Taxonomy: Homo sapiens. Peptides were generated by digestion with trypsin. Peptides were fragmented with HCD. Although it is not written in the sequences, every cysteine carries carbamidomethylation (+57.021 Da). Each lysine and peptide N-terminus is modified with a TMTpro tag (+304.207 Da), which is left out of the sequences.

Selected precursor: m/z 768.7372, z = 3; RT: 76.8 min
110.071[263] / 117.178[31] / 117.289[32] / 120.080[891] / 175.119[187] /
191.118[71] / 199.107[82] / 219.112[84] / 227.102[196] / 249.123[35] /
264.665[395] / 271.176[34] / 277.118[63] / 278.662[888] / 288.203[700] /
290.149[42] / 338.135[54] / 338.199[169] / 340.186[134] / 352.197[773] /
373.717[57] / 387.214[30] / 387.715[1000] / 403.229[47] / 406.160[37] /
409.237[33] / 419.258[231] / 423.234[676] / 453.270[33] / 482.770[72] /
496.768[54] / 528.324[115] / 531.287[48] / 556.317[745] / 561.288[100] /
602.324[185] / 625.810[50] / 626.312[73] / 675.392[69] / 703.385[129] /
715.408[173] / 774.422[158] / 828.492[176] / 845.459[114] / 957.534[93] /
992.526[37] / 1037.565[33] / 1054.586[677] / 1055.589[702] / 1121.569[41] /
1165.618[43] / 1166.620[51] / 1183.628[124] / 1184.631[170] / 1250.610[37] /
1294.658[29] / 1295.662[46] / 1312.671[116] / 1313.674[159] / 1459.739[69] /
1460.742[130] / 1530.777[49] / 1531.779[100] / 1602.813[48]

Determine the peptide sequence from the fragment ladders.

The precursor at m/z 768.7372, charge 3+, has a neutral mass of 2303.190 Da.

Series: y; read from: C-terminus; start: water plus a proton (19.018):
y1 175.119: +156.101 = R
y2 288.203: +113.084 = L/I
y3 403.229: +115.026 = D
y4 531.287: +128.058 = Q
y5 602.324: +71.037 = A
y6 715.408: +113.084 = L/I
y7 828.492: +113.084 = L/I
y8 957.534: +129.042 = E
y9 1054.586: +97.052 = P
y10 1183.628: +129.042 = E
y11 1312.671: +129.043 = E
y12 1459.739: +147.068 = F
y13 1530.777: +71.038 = A
Taking the last y ion from MH+ leaves 773.42 = unidentified residues

b series, read from the N-terminus, starting from a proton (1.007):
b(n) 419.258: +418.251 = perhaps N, or G + G, after taking off the terminal +304.21
b(n) 556.317: +137.059 = H
b(n) 703.385: +147.068 = F
b(n) 774.422: +71.037 = A
b(n) 845.459: +71.037 = A
b(n) 992.526: +147.067 = F
b(n) 1121.569: +129.043 = E
b(n) 1250.610: +129.041 = E

So far the sequence reads {418.251}HFAAFEEPELLAQDLR, with masses in place of the unread parts. L = Leu or Ile.

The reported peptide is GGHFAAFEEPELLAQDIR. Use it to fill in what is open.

418.251: (tmtpro)-GG, 418.250 by calculation
The peptide's calculated mass is 2303.187 Da.

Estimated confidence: very high, 99%
Peak identities:
387.715	b5^2
120.080	imm F
278.662	b3^2
352.197	b4^2
556.317	b3
1055.589	y9 iso1
288.203	y2
1054.586	y9
423.234	b6^2
110.071	imm H
419.258	b2
227.102	internal EP
175.119	y1
602.324	y5
828.492	y7
715.408	y6
1184.631	y10 iso1
1313.674	y11 iso1
774.422	b5
340.186	internal PEL
703.385	b4
1183.628	y10
1312.671	y11
528.324	a3
845.459	b6
561.288	b8^2
957.534	y8
219.112	internal FA
199.107	internal EP-28
626.312	b9^2 iso1
191.118	internal FA-28
675.392	a4
1459.739	y12
277.118	internal FE
496.768	b7^2
1166.620	y10-18 iso1
625.810	b9^2
1530.777	y13
531.287	y4
403.229	y3
1295.662	y11-18 iso1
1165.618	y10-18
290.149	internal FAA
1121.569	b8
1250.610	b9
406.160	internal FEE
992.526	b7
249.123	internal FE-28
271.176	y2-17
1037.565	y9-17
453.270	internal PELL
1294.658	y11-18